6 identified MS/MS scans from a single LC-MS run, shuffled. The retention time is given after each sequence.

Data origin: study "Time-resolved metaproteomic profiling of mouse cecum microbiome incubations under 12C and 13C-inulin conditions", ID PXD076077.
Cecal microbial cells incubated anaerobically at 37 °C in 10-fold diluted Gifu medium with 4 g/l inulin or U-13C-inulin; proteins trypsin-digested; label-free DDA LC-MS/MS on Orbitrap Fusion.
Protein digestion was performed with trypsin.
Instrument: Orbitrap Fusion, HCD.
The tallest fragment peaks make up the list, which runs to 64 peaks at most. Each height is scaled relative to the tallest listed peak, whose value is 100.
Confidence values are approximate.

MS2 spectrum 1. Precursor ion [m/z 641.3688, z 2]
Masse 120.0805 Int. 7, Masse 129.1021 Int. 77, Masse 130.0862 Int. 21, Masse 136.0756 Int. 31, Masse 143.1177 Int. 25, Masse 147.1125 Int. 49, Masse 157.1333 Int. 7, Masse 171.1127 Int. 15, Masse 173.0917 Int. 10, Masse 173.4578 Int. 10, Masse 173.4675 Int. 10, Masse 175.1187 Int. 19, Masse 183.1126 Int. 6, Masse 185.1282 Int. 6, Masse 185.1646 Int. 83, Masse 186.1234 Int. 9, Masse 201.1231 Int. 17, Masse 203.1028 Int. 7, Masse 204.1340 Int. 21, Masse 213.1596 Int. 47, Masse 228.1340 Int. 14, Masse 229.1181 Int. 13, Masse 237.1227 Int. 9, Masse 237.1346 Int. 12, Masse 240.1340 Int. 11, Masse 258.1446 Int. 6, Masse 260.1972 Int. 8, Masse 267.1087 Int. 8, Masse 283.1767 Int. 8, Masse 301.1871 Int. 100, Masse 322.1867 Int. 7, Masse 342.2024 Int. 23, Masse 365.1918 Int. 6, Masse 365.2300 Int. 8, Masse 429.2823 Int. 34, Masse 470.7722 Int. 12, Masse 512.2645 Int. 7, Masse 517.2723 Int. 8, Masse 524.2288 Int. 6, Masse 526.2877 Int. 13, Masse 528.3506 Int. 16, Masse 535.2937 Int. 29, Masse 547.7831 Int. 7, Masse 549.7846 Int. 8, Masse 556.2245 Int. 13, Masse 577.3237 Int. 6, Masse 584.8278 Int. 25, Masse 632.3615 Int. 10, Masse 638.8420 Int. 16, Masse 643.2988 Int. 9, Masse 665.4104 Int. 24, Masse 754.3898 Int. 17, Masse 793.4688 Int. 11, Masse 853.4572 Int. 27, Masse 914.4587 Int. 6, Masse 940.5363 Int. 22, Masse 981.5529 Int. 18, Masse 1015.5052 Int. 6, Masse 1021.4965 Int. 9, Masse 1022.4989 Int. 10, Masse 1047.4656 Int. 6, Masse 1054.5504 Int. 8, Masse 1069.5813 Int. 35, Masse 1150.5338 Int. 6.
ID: IVEFQHVKPGK
Estimated probability: 98%
Assignments: 120.0805: imm(F); 129.1021: y1-H2O; 130.0862: y1-NH3; 147.1125: y1; 185.1646: a2; 186.1234: y2-H2O; 201.1231: int. VE-CO; 204.1340: y2; 213.1596: b2; 229.1181: int. VE; 237.1346: int. HV; 283.1767: y3-H2O; 301.1871: y3; 342.2024: b3; 365.1918: int. QHV; 365.2300: int. HVK; 429.2823: y4; 470.7722: y8²⁺; 512.2645: int. FQHV; 526.2877: y9-H2O²⁺; 528.3506: y5; 535.2937: y9²⁺; 584.8278: y10²⁺; 632.3615: prec-H2O²⁺; 665.4104: y6; 754.3898: b6; 793.4688: y7; 853.4572: b7; 940.5363: y8; 981.5529: b8; 1069.5813: y9
RT: 12.4 min

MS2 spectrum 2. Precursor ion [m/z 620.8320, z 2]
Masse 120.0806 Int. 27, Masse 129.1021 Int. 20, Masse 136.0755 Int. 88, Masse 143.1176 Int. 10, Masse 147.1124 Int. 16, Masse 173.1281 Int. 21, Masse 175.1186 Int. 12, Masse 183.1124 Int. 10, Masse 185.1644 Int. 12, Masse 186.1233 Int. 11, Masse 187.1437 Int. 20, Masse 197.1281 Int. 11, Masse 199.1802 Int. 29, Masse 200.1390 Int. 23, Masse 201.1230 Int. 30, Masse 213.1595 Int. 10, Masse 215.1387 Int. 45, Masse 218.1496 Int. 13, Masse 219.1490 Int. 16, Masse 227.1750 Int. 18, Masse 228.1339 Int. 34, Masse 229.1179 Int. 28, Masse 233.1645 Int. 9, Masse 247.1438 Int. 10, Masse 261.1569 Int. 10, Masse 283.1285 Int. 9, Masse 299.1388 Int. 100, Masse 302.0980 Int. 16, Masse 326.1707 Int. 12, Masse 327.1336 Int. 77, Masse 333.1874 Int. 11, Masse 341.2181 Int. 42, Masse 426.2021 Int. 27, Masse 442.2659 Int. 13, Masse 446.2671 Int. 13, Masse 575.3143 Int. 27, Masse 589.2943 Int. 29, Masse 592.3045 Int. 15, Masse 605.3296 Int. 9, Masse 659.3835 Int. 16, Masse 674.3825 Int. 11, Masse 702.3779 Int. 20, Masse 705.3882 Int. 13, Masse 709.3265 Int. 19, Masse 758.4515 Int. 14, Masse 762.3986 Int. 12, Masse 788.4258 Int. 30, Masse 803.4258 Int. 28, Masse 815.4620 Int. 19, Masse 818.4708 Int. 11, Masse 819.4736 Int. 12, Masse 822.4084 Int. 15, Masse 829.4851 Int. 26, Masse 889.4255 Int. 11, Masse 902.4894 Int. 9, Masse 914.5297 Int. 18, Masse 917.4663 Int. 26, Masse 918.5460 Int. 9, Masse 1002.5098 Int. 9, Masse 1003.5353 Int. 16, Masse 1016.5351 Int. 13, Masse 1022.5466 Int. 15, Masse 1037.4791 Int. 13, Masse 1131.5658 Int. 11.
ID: YYVLLGAQDAK
Estimated probability: 99%
Assignments: 129.1021: y1-H2O; 136.0755: imm(Y); 147.1124: y1; 200.1390: y2-H2O; 201.1230: y2-NH3; 218.1496: y2; 299.1388: a2; 327.1336: b2; 426.2021: b3; 589.2943: y6; 702.3779: y7; 815.4620: y8; 914.5297: y9
RT: 39.5 min

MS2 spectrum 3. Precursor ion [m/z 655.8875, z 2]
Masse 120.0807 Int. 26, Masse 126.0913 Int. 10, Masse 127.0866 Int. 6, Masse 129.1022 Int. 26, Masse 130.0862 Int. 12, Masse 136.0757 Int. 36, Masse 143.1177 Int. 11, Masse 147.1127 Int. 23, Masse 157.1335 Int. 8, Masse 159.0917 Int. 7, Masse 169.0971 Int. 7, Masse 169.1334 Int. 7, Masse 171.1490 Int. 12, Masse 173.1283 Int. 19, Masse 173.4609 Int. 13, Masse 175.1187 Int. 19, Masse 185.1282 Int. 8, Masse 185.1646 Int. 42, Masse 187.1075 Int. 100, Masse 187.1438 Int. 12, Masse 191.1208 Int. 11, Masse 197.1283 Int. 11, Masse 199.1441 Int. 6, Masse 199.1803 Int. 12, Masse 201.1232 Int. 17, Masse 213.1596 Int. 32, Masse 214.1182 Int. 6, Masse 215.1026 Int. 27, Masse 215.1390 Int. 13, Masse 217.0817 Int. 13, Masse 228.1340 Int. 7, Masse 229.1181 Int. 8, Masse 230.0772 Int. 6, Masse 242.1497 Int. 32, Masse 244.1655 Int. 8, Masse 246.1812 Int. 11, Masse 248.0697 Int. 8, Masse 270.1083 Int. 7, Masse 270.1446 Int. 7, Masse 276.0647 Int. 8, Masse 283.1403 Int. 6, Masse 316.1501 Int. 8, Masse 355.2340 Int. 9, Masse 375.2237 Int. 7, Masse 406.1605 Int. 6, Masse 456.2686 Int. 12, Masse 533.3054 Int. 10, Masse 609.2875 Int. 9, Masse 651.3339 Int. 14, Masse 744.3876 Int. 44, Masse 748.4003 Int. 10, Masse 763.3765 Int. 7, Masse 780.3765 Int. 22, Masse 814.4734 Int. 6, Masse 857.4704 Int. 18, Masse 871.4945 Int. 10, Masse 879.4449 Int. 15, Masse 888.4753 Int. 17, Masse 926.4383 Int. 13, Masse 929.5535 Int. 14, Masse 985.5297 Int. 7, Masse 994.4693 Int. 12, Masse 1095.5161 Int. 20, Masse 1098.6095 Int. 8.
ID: VIIQLPANSEVK
Estimated probability: 99%
Assignments: 129.1022: y1-H2O; 130.0862: y1-NH3; 147.1127: y1; 185.1646: a2; 213.1596: b2; 246.1812: y2; 283.1403: int. PAN; 316.1501: int. SEV; 355.2340: int. IIQ; 375.2237: y3; 744.3876: y7; 857.4704: y8; 985.5297: y9; 1098.6095: y10
RT: 42.4 min

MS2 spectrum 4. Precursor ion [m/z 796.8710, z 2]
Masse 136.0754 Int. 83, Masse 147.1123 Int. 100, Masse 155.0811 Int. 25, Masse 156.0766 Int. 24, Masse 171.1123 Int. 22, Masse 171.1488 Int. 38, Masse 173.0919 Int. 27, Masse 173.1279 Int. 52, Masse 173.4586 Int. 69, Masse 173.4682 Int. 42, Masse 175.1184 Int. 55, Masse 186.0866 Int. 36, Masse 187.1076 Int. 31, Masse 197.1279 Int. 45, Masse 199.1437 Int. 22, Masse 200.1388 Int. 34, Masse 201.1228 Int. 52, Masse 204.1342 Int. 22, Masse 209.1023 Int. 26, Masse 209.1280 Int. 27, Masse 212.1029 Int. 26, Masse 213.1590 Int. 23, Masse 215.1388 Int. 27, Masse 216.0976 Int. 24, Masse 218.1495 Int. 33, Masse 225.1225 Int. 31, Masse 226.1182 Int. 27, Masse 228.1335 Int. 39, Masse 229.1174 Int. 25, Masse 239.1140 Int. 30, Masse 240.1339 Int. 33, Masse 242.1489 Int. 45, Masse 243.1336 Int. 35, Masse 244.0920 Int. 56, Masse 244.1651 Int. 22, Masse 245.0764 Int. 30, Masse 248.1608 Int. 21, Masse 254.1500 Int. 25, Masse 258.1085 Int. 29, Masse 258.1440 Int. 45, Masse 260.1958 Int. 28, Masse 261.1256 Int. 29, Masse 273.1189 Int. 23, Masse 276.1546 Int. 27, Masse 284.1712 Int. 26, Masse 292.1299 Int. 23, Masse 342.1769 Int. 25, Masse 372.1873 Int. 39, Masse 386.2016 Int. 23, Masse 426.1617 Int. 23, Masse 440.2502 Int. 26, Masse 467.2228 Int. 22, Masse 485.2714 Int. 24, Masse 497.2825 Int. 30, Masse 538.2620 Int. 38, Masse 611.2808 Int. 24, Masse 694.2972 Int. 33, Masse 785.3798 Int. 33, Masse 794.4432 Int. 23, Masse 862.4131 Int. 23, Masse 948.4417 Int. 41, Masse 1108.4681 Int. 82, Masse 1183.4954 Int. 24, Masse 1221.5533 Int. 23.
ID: VSANIC[+57.0215]YSDDLAHK
Estimated probability: 99%
Assignments: 136.0754: imm(Y); 147.1123: y1; 187.1076: b2; 240.1339: b3-H2O; 258.1440: b3; 273.1189: int. SAN; 284.1712: y2; 372.1873: b4; 386.2016: int. SANI; 485.2714: b5; 611.2808: y10²⁺; 785.3798: y7; 948.4417: y8; 1108.4681: y9; 1221.5533: y10
RT: 25.6 min

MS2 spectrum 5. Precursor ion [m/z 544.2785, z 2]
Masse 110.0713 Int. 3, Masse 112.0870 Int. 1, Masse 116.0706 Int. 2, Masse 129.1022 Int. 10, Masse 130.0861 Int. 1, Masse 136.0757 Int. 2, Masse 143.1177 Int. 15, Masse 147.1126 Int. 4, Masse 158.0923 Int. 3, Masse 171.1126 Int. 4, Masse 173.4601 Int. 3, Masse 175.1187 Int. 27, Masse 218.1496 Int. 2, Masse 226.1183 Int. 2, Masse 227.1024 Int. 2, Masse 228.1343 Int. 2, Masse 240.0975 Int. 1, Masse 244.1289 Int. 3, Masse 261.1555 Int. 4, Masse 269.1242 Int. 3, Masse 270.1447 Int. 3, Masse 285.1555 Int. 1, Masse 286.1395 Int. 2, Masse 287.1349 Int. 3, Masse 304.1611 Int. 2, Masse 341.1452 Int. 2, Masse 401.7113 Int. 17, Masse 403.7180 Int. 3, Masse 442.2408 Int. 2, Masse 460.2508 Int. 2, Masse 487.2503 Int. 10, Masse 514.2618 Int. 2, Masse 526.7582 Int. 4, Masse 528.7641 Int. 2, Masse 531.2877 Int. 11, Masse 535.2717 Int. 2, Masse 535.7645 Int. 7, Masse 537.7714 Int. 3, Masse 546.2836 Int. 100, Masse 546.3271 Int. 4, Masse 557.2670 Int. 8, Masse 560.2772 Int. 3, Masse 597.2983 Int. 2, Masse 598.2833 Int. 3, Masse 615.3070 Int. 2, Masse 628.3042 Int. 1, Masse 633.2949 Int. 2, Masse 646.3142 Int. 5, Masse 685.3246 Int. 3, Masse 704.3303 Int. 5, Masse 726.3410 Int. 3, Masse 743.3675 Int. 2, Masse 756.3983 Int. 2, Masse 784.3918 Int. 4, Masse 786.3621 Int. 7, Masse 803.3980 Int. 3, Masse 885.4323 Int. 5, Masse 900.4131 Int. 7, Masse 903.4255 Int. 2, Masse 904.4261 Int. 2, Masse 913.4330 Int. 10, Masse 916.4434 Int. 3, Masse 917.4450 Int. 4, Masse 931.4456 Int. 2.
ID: GIDRDQVER
Estimated probability: 99%
Assignments: 112.0870: imm(R-NH3); 143.1177: a2; 158.0923: y1-NH3; 171.1126: b2; 175.1187: y1; 286.1395: b3; 287.1349: y2-NH3; 304.1611: y2; 401.7113: y6²⁺; 442.2408: b4; 514.2618: y4-NH3; 531.2877: y4; 535.2717: prec-H2O²⁺; 535.7645: prec-NH3²⁺; 557.2670: b5; 628.3042: y5-H2O; 646.3142: y5; 685.3246: b6; 756.3983: a7; 784.3918: b7; 900.4131: y7-NH3; 913.4330: b8; 917.4450: y7
RT: 9.1 min

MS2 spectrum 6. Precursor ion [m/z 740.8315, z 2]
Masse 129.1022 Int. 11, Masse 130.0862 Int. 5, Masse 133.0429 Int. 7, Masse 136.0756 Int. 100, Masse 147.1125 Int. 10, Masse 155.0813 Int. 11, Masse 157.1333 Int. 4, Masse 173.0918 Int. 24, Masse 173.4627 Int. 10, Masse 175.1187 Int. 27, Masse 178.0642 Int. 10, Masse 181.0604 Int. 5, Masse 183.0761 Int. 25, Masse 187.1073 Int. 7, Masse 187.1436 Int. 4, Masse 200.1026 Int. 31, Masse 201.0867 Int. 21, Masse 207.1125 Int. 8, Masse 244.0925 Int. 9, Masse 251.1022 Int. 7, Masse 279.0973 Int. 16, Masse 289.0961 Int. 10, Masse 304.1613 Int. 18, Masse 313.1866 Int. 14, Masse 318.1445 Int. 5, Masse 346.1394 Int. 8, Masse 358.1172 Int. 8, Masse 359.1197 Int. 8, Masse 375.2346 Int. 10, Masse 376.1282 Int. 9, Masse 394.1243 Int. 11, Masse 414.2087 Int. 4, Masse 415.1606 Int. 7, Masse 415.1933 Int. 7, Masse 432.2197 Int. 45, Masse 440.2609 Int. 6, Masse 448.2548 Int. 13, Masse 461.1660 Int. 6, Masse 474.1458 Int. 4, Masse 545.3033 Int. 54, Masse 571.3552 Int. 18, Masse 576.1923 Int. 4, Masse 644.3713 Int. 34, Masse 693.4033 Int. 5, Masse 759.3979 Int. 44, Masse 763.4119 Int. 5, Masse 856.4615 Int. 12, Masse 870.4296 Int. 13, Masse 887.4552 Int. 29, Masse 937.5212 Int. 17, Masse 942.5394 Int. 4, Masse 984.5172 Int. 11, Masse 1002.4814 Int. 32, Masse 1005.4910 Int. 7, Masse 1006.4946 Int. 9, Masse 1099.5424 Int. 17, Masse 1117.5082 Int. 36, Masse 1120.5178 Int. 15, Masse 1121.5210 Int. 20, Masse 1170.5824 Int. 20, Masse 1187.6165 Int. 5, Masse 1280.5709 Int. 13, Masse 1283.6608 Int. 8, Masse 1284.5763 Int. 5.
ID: EAYDDQDVIQER
Estimated probability: 99%
Assignments: 136.0756: imm(Y); 173.0918: a2; 175.1187: y1; 183.0761: b2-H2O; 201.0867: b2; 244.0925: int. DQ; 251.1022: int. YD-CO; 279.0973: int. YD; 304.1613: y2; 346.1394: b3-H2O; 359.1197: int. DDQ; 394.1243: int. YDD; 414.2087: y3-H2O; 415.1933: y3-NH3; 432.2197: y3; 461.1660: b4-H2O; 474.1458: int. DDQD; 545.3033: y4; 576.1923: b5-H2O; 644.3713: y5; 759.3979: y6; 870.4296: y7-NH3; 887.4552: y7; 1002.4814: y8; 1117.5082: y9; 1280.5709: y10
RT: 26.4 min